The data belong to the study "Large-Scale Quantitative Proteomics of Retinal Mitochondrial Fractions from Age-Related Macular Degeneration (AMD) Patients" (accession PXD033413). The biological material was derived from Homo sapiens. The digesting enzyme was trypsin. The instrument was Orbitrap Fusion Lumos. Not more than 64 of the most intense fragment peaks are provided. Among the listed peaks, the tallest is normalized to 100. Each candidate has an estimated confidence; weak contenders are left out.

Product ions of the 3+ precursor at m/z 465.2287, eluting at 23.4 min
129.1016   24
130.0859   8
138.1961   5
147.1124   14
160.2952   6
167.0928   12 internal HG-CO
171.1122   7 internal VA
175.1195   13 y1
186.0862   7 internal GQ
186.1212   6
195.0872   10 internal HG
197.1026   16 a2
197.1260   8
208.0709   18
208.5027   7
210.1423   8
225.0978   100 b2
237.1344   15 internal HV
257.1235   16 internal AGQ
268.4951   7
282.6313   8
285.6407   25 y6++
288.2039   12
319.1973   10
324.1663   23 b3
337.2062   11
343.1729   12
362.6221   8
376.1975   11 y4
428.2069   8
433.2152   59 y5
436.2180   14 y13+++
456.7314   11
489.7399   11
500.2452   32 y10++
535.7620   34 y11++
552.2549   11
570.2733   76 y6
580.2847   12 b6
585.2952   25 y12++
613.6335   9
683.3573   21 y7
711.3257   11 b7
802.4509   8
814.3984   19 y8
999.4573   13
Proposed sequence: SHVAGQMLHGGGSR 0.99
PTMs: none
Matched intensity: 70%
Bonds covered: 10 of 13
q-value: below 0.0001
Protein's organism: Homo sapiens